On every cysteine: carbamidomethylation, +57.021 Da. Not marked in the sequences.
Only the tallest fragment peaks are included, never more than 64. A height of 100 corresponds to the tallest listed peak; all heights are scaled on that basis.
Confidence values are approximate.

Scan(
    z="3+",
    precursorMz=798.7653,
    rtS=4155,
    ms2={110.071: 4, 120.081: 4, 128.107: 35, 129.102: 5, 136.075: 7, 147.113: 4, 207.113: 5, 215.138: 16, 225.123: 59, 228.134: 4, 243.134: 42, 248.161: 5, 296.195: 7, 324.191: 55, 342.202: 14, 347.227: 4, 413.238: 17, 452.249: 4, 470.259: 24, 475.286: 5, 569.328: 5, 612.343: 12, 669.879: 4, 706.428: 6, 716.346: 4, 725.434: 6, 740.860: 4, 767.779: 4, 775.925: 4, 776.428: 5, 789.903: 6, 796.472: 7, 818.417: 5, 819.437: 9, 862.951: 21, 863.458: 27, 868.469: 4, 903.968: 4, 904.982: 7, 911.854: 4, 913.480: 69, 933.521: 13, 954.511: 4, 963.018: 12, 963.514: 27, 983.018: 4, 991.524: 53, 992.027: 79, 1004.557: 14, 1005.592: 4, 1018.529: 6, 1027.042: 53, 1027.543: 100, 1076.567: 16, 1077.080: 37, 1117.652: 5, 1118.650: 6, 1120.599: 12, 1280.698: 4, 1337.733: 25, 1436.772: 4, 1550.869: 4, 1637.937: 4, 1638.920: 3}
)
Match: [Acetyl]-ISVAGVTSSNVGYLAHAIHQVTK (99%)
Theoretical neutral mass: 2393.2703 Da | Mass error: +1.6 ppm | Matched intensity: 88% | Cleavages seen: 21 of 22 | Protein: Aspartate aminotransferase, mitochondrial (GOT2, P00505) | Precursor neutral mass: 2393.274 Da
Explained peaks: y_20(2+) iso1 = 1027.543, y_19(2+) iso1 = 992.027, y_17(2+) = 913.480, b_2-H2O = 225.123, b_3-H2O = 324.191, y_19(2+) = 991.524, y_20(2+) = 1027.042, b_2 = 243.134, a_1 = 128.107, y_18(2+) iso1 = 963.514, y_16(2+) iso1 = 863.458, y_12 = 1337.733, b_5 = 470.259, y_16(2+) = 862.951, b_4 = 413.238, a_2 = 215.138, y_21(2+) = 1076.567, y_9 = 1004.557, b_3 = 342.202, y_8 = 933.521, y_5 = 612.343, y_18(2+) = 963.018, y_15(2+) = 819.437, y_17-NH3(2+) = 904.982, Y immonium = 136.075, y_7 = 796.472, y_20-NH3(2+) = 1018.529, y_10 iso1 = 1118.650, y_6 = 725.434, y_10 = 1117.652, y_2 = 248.161, y_1-H2O = 129.102, y_14(2+) iso1 = 776.428, b_6 = 569.328, y_4 = 475.286, int QV = 228.134, y_14(2+) = 775.925, y_11 = 1280.698, b_5-H2O = 452.249, H immonium = 110.071, y_14 = 1550.869, y_3 = 347.227, y_18-NH3(2+) = 954.511, y_1 = 147.113, y_13 = 1436.772, y_19-NH3(2+) = 983.018

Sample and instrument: Source organism: Homo sapiens. The digestion used trypsin. The technique used to fragment the peptides was HCD.